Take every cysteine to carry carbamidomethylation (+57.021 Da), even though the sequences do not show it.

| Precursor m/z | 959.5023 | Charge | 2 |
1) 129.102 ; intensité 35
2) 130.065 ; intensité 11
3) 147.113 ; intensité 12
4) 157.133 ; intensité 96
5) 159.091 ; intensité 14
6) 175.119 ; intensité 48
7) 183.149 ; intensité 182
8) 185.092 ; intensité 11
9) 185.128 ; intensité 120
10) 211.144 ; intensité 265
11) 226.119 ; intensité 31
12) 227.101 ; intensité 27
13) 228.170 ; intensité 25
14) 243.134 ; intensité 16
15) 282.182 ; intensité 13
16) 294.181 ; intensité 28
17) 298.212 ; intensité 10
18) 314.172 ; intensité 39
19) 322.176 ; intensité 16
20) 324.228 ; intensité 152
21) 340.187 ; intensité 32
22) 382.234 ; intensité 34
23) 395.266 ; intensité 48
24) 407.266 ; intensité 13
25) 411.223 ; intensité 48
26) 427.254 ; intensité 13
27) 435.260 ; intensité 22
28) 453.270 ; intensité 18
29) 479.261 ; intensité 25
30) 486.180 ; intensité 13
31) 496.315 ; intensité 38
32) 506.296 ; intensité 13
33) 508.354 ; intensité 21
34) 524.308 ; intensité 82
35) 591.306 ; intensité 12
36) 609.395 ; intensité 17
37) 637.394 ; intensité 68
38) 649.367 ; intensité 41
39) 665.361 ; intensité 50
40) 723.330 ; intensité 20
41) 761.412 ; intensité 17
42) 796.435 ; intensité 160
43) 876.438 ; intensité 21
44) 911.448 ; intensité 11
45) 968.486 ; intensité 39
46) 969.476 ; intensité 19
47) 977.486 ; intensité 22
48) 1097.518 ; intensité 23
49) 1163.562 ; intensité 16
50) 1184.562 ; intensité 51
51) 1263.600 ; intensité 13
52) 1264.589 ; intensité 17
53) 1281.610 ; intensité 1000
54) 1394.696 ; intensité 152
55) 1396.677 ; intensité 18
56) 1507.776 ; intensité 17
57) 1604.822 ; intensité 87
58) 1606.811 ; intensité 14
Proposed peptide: ALEPILPSEGDFPYTIR - very strong, 99%
Calculated mass: 1916.9884 Da
Precursor mass error: +0.9 ppm
Backbone bonds with an ion: 11 of 16
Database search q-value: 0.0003
Protein: polyribonucleotide nucleotidyltransferase (LOC100824934, I1H3D7)
Species: Brachypodium distachyon
Precursor neutral mass: 1916.990 Da
Residues whose order the peaks leave open: A1-L2, G10-D11, P13-I16
Ion assignments: 157.13: a2, 175.12: y1, 183.15: int(PI-CO), 185.09: int(PS), 185.13: b2, 211.14: int(PI), 227.10: int(EP), 243.13: int(LE), 314.17: b3, 322.18: int(LEP-H2O), 324.23: int(PIL), 340.19: int(LEP), 411.22: b4, 453.27: int(LEPI), 486.18: int(PSEGD), 496.32: a5, 506.30: b5-H2O, 524.31: b5, 609.40: a6, 637.39: b6, 649.37: y5, 796.44: y6, 968.49: y8, 1097.52: y9, 1184.56: y10, 1263.60: y11-H2O, 1264.59: y11-NH3, 1281.61: y11, 1394.70: y12, 1507.78: y13, 1604.82: y14

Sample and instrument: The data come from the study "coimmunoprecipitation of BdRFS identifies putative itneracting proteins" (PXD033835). Derived from Brachypodium distachyon. Digestion of the proteins employed trypsin. Acquired on Q Exactive HF. Charge deconvolution was applied to those fragments whose charge was readable.